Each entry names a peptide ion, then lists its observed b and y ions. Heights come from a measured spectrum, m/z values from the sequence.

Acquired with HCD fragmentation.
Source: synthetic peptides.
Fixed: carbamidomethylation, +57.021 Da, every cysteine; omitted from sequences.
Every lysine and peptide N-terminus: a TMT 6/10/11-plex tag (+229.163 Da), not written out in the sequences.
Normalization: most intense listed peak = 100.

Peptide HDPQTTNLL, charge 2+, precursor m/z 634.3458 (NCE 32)
132.1019, 2 "y1"
245.1860, 16 "y2"
354.1873, 58 "b4(2+)"
359.2289, 3 "y3"
367.2291, 14 "b1"
404.7112, 38 "b5(2+)"
455.2350, 15 "b6(2+)"
482.2561, 100 "b2"
512.2565, 87 "b7(2+)"
561.3243, 1 "y5"
568.7985, 63 "b8(2+)"
579.3088, 6 "b3"
707.3674, 46 "b4"
786.4356, 2 "y7"
808.4151, 16 "b5"
909.4628, 12 "b6"
1023.5057, 27 "b7"

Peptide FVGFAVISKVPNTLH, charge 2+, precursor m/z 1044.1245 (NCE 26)
156.0768, 5 "y1"
269.1608, 3 "y2"
370.2085, 2 "y3"
377.2386, 10 "b1"
476.3070, 12 "b2"
533.3285, 5 "b3"
581.3042, 52 "y5"
680.3726, 18 "y6"
704.4297, 4 "y11(2+)"
751.4340, 9 "b5"
753.9761, 17 "b10(2+)"
850.5024, 15 "b6"
856.0089, 6 "y14(2+)"
859.5239, 5 "b12(2+)"
910.0477, 19 "b13(2+)"
963.5865, 16 "b7"
966.5898, 100 "b14(2+)"
1037.6305, 7 "y7"
1050.6185, 5 "b8"
1124.6625, 13 "y8"
1237.7466, 11 "y9"
1336.8149, 4 "y10"
1407.8522, 12 "y11"
1506.9448, 27 "b10"
1611.9420, 6 "y13"
1932.1722, 2 "b14"

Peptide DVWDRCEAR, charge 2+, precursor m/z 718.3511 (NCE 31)
175.1190, 24 "y1"
246.1561, 57 "y2"
345.1971, 15 "b1"
346.1689, 5 "y5(2+)"
375.1987, 2 "y3"
444.2656, 6 "b2"
496.7220, 3 "y7(2+)"
535.2293, 10 "y4"
546.2562, 100 "y8(2+)"
595.7767, 5 "b7(2+)"
630.3448, 2 "b3"
631.2953, 10 "b8(2+)"
691.3304, 37 "y5"
745.3718, 51 "b4"
901.4730, 2 "b5"
1091.5051, 6 "y8"
1190.5461, 36 "b7"
1261.5833, 13 "b8"

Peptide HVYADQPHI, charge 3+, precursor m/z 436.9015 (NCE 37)
132.1019, 1 "y1"
184.1182, 10 "b1(2+)"
233.6524, 3 "b2(2+)"
269.1608, 21 "y2"
315.1841, 5 "b3(2+)"
350.7026, 4 "b4(2+)"
366.2136, 30 "y3"
367.2291, 100 "b1"
408.2161, 9 "b5(2+)"
466.2975, 42 "b2"
472.2454, 2 "b6(2+)"
494.2722, 1 "y4"
609.2991, 3 "y5"
629.3608, 5 "b3"
680.3362, 6 "y6"
700.3979, 1 "b4"
815.4249, 5 "b5"
843.3995, 2 "y7"
943.4835, 1 "b6"

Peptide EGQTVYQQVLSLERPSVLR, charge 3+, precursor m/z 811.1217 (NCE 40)
175.1190, 100 "y1"
288.2030, 8 "y2"
359.2128, 24 "b1"
364.2323, 12 "y6(2+)"
416.2343, 15 "b2"
474.3035, 2 "y4"
528.8116, 4 "y9(2+)"
544.2928, 36 "b3"
571.3562, 49 "y5"
634.8879, 3 "y11(2+)"
645.3405, 84 "b4"
698.9172, 4 "y12(2+)"
744.4089, 90 "b5"
762.9465, 3 "y13(2+)"
844.4781, 10 "y14(2+)"
894.0123, 5 "y15(2+)"
907.4723, 39 "b6"
931.0045, 4 "b14(2+)"
944.5362, 7 "y16(2+)"
969.5840, 3 "y8"
1023.0469, 4 "b16(2+)"
1035.5309, 23 "b7"
1037.0762, 15 "y18(2+)"
1056.6160, 3 "y9"
1072.5811, 4 "b17(2+)"
1129.1232, 7 "b18(2+)"
1163.5895, 13 "b8"
1169.7001, 5 "y10"
1262.6578, 4 "b9"

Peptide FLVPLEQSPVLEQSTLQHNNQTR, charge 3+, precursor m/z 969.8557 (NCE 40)
175.1190, 6 "y1"
276.1666, 3 "y2"
377.2386, 26 "b1"
404.2252, 2 "y3"
490.3227, 57 "b2"
518.2681, 5 "y4"
589.3911, 100 "b3"
632.3110, 10 "y5"
686.4438, 3 "b4"
769.3700, 14 "y6"
799.5280, 20 "b5"
897.4285, 10 "y7"
928.5705, 18 "b6"
1010.5126, 6 "y8"
1056.6292, 6 "b7"
1111.5603, 7 "y9"
1143.6611, 9 "b8"
1198.5923, 12 "y10"
1326.6509, 9 "y11"
1339.7823, 1 "b10"
1455.6935, 9 "y12"
1568.7776, 5 "y13"
1667.8459, 2 "y14"
1764.8987, 4 "y15"

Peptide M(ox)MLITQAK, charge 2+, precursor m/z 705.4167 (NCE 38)
376.2757, 100 "y1"
377.2056, 3 "b1"
447.3128, 84 "y2"
508.2461, 24 "b2"
575.3714, 37 "y3"
621.3301, 14 "b3"
676.4191, 70 "y4"
734.4142, 9 "b4"
789.5032, 28 "y5"
835.4619, 5 "b5"
902.5872, 13 "y6"
963.5204, 9 "b6"
1033.6277, 1 "y7"
1034.5576, 5 "b7"

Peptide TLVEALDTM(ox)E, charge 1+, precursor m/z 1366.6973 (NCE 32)
295.0958, 2 "y2"
331.2179, 16 "b1"
444.3019, 36 "b2"
543.3704, 43 "b3"
672.4130, 75 "b4"
743.4501, 83 "b5"
856.5341, 44 "b6"
971.5611, 100 "b7"
1072.6088, 31 "b8"
1219.6442, 3 "b9"

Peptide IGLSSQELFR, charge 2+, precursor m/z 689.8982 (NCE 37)
175.1190, 100 "y1"
322.1874, 15 "y2"
343.2543, 58 "b1"
400.2757, 36 "b2"
435.2714, 50 "y3"
513.3598, 39 "b3"
564.3140, 7 "y4"
600.3918, 36 "b4"
687.4238, 23 "b5"
692.3726, 7 "y5"
779.4046, 13 "y6"
815.4824, 36 "b6"
866.4366, 29 "y7"
944.5250, 86 "b7"
979.5208, 12 "y8"
1036.5422, 94 "y9"
1057.6091, 28 "b8"
1204.6775, 20 "b9"

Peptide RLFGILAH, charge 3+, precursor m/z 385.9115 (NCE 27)
156.0768, 82 "y1"
193.6393, 3 "b1(2+)"
227.1139, 9 "y2"
340.1979, 5 "y3"
352.2263, 7 "b4(2+)"
408.7683, 27 "b5(2+)"
453.2820, 1 "y4"
465.3103, 89 "b6(2+)"
500.8289, 100 "b7(2+)"
703.4453, 2 "b4"
816.5293, 11 "b5"
929.6134, 6 "b6"

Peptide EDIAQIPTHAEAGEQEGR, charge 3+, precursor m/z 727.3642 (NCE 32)
175.1190, 4 "y1"
232.1404, 12 "y2"
359.2128, 3 "b1"
361.1830, 2 "y3"
474.2397, 15 "b2"
489.2416, 7 "y4"
542.2443, 35 "y10(2+)"
587.3238, 22 "b3"
592.7682, 6 "y11(2+)"
617.8351, 14 "b9(2+)"
641.2946, 44 "y12(2+)"
653.3536, 12 "b10(2+)"
658.3609, 32 "b4"
675.3057, 15 "y6"
697.8366, 6 "y13(2+)"
717.8749, 18 "b11(2+)"
746.3428, 25 "y7"
753.3935, 7 "b12(2+)"
781.9042, 3 "b13(2+)"
786.4195, 100 "b5"
797.3844, 1 "y15(2+)"
846.4255, 5 "b14(2+)"
853.9265, 2 "y16(2+)"
875.3854, 38 "y8"
899.5035, 59 "b6"
910.4548, 2 "b15(2+)"
911.4399, 1 "y17(2+)"
946.4225, 56 "y9"
974.9761, 4 "b16(2+)"
996.5563, 1 "b7"
1003.4869, 2 "b17(2+)"
1083.4813, 17 "y10"
1097.6040, 12 "b8"
1184.5291, 12 "y11"
1281.5818, 47 "y12"
1394.6659, 2 "y13"